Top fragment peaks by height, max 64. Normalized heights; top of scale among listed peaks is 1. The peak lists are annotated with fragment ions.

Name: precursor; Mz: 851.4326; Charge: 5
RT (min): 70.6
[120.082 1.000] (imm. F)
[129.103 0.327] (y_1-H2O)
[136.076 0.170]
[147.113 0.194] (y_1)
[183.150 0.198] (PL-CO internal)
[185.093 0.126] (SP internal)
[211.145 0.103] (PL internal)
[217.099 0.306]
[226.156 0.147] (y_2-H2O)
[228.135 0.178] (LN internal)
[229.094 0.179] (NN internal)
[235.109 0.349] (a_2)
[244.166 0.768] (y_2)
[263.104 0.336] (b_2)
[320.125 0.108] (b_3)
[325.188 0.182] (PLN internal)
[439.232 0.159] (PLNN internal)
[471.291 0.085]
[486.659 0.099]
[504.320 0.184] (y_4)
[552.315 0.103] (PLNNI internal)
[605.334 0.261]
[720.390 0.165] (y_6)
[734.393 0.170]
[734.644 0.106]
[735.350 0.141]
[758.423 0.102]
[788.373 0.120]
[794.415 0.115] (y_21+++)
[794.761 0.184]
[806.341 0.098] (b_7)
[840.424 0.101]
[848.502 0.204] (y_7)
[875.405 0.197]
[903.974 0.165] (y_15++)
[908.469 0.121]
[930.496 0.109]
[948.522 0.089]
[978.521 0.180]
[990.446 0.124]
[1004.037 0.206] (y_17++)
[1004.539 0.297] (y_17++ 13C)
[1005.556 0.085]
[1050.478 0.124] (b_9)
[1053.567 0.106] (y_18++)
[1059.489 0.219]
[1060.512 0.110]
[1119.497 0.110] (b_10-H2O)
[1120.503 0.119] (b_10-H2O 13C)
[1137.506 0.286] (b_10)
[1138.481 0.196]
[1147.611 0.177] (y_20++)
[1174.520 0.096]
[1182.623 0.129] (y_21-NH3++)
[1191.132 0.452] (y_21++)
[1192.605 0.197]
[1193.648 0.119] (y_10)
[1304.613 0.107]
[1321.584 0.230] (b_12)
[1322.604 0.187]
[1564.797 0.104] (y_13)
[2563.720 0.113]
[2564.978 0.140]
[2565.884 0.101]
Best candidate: FDGSENRPFSPSPLNNISSTVTVKNNQETMIKTDFLPK [fairly high, 90%]
Monoisotopic mass: 4252.1110 Da
Mass error: +3.7 ppm
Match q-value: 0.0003
From protein: Telomere-associated protein RIF1 (RIF1, Q5UIP0)
Protein's organism: Homo sapiens
Observed mass: 4252.127 Da
Stretches of unproven order: F1-D2, S4-R7, P8-F9, P11-S12, P13-I17, S19-T20, T22-V23, K24-N25, N26-E28, T29-I31, T33-D34, F35-L36

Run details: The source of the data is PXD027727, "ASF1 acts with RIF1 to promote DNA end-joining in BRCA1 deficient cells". Species: Homo sapiens. Sample details: strain: HEK293T; material: cells; genotype: SFB tag knock-in at endogenous RIF1 N-terminus; treatment: bait: SFB-RIF1; extract: chromatin fraction, tandem affinity purification. Proteolytic enzyme: trypsin. Run on Q Exactive HF, fragmented with HCD.